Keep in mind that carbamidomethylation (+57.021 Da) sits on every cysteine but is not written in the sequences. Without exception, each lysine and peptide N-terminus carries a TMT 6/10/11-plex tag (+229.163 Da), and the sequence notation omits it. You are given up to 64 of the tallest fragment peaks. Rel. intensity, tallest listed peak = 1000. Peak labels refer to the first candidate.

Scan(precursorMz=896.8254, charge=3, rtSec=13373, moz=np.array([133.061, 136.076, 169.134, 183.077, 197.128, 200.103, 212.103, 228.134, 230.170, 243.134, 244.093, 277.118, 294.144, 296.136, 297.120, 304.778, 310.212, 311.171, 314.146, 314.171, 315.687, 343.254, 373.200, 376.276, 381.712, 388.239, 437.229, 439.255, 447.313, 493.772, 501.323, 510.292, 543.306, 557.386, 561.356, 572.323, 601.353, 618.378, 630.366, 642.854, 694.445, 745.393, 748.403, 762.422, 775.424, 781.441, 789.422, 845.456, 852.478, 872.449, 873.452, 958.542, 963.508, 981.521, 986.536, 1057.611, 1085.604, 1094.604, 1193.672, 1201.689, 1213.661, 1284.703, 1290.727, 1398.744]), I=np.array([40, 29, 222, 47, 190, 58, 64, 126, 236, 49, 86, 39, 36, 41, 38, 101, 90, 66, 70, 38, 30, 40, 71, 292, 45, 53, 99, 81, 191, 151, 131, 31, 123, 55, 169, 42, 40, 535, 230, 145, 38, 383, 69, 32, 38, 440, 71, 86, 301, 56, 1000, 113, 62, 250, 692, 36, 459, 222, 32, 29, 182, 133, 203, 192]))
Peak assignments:
873.452,b6
986.536,b7
618.378,y4
1085.604,b8
781.441,y5
745.393,b5
852.478,y6
376.276,y1
981.521,y7
230.170,intact tag
630.366,b4
169.134,internal PV-CO
1094.604,y8
1290.727,y10
1398.744,b11
447.313,y2
197.128,internal PV
1213.661,b9
561.356,y3
1284.703,b10
501.323,b3
228.134,internal VQ
958.542,a7
310.212,internal PVL
244.093,internal DQ
845.456,a6
439.255,internal PVLE
314.146,internal QAN
311.171,internal NPV
212.103,internal NP
963.508,y7-H2O
200.103,internal QA
388.239,b2
243.134,internal LE
601.353,y4-NH3
314.171,internal LEA
1057.611,a8
1193.672,y9
510.292,internal PVLEA
136.076,immonium Y
Leading candidate: GTLEDQIVQANPVLEAYGNAK 99%
Modifications: only the fixed ones
Chemical formula: C113[13C]8H196N28[15N]2O38

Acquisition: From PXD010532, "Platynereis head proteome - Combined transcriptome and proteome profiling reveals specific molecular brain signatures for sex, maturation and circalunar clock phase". Sample origin: Platynereis dumerilii. Sample details: material: head; time: immature; mixed in run: new moon and free-running full moon, immature heads. The protease used was trypsin. The instrument was Q Exactive, and the fragmentation method was HCD.